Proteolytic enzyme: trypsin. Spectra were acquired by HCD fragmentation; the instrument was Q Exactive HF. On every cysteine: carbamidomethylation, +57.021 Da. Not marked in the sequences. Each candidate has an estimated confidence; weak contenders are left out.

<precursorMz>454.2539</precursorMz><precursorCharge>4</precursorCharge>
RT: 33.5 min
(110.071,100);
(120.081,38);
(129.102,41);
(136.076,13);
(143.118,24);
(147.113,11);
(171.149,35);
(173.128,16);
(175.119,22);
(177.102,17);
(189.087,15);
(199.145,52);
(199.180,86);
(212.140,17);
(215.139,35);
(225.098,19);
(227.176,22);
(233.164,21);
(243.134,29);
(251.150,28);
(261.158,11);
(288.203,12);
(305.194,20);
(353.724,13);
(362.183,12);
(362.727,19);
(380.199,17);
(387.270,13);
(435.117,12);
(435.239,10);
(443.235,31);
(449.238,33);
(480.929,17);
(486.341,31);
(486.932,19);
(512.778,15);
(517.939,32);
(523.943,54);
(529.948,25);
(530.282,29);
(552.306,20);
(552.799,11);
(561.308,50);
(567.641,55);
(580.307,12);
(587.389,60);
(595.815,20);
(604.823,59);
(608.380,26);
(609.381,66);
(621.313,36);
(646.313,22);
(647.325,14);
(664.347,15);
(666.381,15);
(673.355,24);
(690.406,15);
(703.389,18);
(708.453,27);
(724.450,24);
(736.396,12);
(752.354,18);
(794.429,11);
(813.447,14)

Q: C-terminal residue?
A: R, arginine.

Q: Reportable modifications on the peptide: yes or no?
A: The answer is no.

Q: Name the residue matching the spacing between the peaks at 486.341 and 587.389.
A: The difference is 101.048, which corresponds to threonine (T), residue mass 101.048.

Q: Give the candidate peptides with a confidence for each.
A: {"LLELHSPDGQHTVVLR": 0.99}

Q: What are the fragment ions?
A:
175.119 → y1 +R
288.203 → y2 +L
387.270 → y3 +V
486.341 → y4 +V
587.389 → y5 +T
724.450 → y6 +H
362.727 → y6++
512.778 → y9++ +DGQ
561.308 → y10++ +P
604.823 → y11++ +S
673.355 → y12++ +H
449.238 → y12+++
486.932 → y13+++ +L
529.948 → y14+++ +E
567.641 → y15+++ +L
227.176 → b2 +LL
353.724 → y6-H2O++
552.306 → y10-H2O++
552.799 → y10-NH3++
595.815 → y11-H2O++
664.347 → y12-H2O++
199.180 → a2
171.149 → int(VV-CO)
199.145 → int(VV)
215.139 → int(LE-CO)
225.098 → int(HS)
243.134 → int(LE)
251.150 → int(LH)
435.239 → int(LHSP)
110.071 → imm H
530.282 → y14+++ M+1

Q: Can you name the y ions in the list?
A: y1, y2, y3, y4, y5, y6, y9, y10, y11, y12, y13, y14 and y15.

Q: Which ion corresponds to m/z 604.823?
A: Ion y11++ is the peak at m/z 604.823: the last 11 residues (SPDGQHTVVLR), charge 2+.

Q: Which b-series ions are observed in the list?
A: b2.